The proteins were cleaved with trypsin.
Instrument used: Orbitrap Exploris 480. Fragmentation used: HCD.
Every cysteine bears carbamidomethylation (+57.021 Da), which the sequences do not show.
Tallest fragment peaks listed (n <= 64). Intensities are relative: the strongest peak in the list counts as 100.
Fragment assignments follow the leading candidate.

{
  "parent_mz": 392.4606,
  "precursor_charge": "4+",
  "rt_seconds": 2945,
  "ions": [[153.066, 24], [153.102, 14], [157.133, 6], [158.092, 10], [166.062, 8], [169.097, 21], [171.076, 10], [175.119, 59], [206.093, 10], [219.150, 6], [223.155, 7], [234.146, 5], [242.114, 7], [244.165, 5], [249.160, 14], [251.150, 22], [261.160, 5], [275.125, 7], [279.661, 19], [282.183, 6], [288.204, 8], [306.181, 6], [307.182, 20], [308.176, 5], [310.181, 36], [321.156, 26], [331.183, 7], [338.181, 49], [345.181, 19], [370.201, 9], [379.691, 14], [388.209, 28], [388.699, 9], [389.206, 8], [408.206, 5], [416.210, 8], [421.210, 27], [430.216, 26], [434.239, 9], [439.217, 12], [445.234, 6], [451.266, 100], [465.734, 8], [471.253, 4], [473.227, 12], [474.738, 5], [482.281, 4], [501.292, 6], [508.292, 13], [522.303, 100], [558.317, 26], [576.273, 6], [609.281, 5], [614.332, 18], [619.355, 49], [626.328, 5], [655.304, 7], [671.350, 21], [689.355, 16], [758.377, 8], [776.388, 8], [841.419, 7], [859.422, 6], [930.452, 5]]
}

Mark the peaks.
158.092 y_1-NH3 | 169.097 internal AP | 175.119 y_1 | 223.155 a_2 | 251.150 b_2 | 275.125 internal HH | 279.661 b_5++ | 282.183 internal PAL | 310.181 y_5++ | 321.156 y_2-NH3 | 338.181 y_2 | 345.181 b_6++ | 370.201 b_3-H2O | 379.691 b_7-H2O++ | 388.209 b_3 | 388.699 b_7++ | 430.216 b_8-H2O++ | 434.239 y_3-NH3 | 439.217 b_8++ | 451.266 y_3 | 465.734 b_9-H2O++ | 474.738 b_9++ | 501.292 b_4 | 522.303 y_4 | 558.317 b_5 | 619.355 y_5 | 671.350 b_6-H2O | 689.355 b_6 | 758.377 b_7-H2O | 776.388 b_7 | 859.422 b_8-H2O | 930.452 b_9-H2O

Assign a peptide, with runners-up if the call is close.
IHHIGMSTAPALYR
Assignment confidence: confident
Not ruled out: none

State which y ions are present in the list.
y1, y2, y3, y4 and y5.

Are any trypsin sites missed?
No site was missed.